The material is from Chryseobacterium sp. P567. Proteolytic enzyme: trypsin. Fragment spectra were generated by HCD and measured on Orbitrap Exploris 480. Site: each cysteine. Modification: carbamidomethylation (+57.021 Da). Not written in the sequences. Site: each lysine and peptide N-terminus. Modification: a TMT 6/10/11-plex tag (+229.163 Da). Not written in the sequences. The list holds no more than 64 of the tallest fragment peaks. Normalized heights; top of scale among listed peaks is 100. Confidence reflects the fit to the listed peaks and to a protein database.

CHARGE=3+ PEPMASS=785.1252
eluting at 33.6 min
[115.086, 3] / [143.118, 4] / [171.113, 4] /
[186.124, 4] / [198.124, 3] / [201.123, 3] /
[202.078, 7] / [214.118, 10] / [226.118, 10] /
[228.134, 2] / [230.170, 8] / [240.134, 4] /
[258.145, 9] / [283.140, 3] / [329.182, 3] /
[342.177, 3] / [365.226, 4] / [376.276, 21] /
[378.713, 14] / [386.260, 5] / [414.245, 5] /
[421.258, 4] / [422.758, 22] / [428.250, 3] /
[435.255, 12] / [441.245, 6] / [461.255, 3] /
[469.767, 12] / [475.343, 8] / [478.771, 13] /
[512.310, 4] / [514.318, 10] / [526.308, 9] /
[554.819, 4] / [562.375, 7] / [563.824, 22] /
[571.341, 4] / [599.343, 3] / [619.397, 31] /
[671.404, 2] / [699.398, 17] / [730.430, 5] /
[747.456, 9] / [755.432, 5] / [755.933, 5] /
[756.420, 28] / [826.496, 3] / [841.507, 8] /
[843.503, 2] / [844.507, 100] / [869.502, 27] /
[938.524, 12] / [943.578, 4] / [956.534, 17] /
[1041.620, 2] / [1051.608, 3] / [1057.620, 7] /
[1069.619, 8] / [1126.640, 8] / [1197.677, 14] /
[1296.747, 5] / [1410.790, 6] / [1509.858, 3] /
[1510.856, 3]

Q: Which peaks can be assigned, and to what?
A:
y1 +K 376.276
y2 +V 475.343
y3 +S 562.375
y4 +G 619.397
y5 +Q 747.456
y6 +P 844.507
y6²⁺ 422.758
y7 +V 943.578
y8 +N 1057.620
b2 +GV 386.260
b3 +Q 514.318
b4 +G 571.341
b5 +Q 699.398
b6 +G 756.420
b7 +I 869.502
b8 +S 956.534
b9 +L 1069.619
b10 +G 1126.640
b11 +A 1197.677
b12 +V 1296.747
b13 +N 1410.790
b14 +V 1509.858
y5-NH3 730.430
y5-H2O²⁺ 365.226
y6-H2O 826.496
y6-NH3²⁺ 414.245
b8-H2O 938.524
b9-H2O 1051.608
a5 671.404
a7 841.507
a9 1041.620
internal-GI-CO 143.118
internal-GI 171.113
internal-VN-CO 186.124
internal-PQ-CO 198.124
internal-IS 201.123
internal-VN 214.118
internal-PQ 226.118
internal-VQ 228.134
internal-GIS-H2O 240.134
internal-GIS 258.145
internal-PQG 283.140
internal-SLGA 329.182
internal-GAVN 342.177
whole tag 230.170
b14 iso1 1510.856

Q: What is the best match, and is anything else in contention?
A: GVQGQGISLGAVNVPQGSVK [confident, 99%]

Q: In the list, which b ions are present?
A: b2, b3, b4, b5, b6, b7, b8, b9, b10, b11, b12, b13 and b14.

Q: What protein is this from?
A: Cell surface protein SprA (sprA, A0AAD1DWI7, Chryseobacterium indologenes), residues 647 to 666; number of other genes with the same peptide: 2.

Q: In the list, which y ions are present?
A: y1, y2, y3, y4, y5, y6, y7 and y8.

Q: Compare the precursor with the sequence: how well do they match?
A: The computed m/z is 785.1250; the error is therefore +0.3 ppm.